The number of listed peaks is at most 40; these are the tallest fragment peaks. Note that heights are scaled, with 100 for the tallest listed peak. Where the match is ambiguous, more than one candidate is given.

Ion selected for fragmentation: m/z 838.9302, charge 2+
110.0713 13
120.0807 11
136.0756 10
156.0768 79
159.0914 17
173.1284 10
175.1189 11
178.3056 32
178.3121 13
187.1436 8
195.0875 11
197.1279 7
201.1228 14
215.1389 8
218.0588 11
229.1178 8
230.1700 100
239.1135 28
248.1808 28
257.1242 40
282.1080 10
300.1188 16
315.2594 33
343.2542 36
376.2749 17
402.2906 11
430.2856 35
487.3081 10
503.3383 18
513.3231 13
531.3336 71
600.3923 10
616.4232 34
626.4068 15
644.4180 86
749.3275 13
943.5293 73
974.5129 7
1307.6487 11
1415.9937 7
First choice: [TMT6plex]-LSTLPSDFC[Carbamidomethyl]GLTH
Certainty: 0.99
PTMs: a TMT 6/10/11-plex tag on the N-terminus and carbamidomethylation on C9
Chemical formula: C71[13C]4H118N17[15N]O23S
Calculated monoisotopic mass: 1675.8442 Da
Source protein: Leucine-rich repeat-containing protein 59 (Lrrc59, Q922Q8)
Position in protein: 51-63
Measured neutral mass: 1675.846 Da
Termini: one end was not made by the enzyme
Residues the ladder does not order: P5-D7, F8-G10
Fragment annotation: imm. H at 110.0713; imm. F at 120.0807; y1 at 156.0768; internal TL-CO at 187.1436; internal TL-H2O at 197.1279; internal TL at 215.1389; internal C[Carbamidomethyl]G at 218.0588; cleaved tag at 230.1700; y2-H2O at 239.1135; y2 at 257.1242; internal PSD-H2O at 282.1080; internal PSD at 300.1188; a1 at 315.2594; b1 at 343.2542; a2 at 402.2906; b2 at 430.2856; a3 at 503.3383; b3-H2O at 513.3231; b3 at 531.3336; a4 at 616.4232; b4-H2O at 626.4068; b4 at 644.4180; b7 at 943.5293; b10 at 1307.6487

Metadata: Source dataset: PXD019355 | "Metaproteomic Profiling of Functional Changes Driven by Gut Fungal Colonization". The biological source of the sample is Mus musculus. Gnotobiotic mice were colonized with a bacterial consortium, a fungal consortium, both, or kept germ-free to study how gut fungi change the host proteome. Jejunal tissue was analysed with TMT 6-plex labelling, with several samples mixed in each run. The digest was prepared with trypsin. Measured on Orbitrap Fusion Lumos (HCD).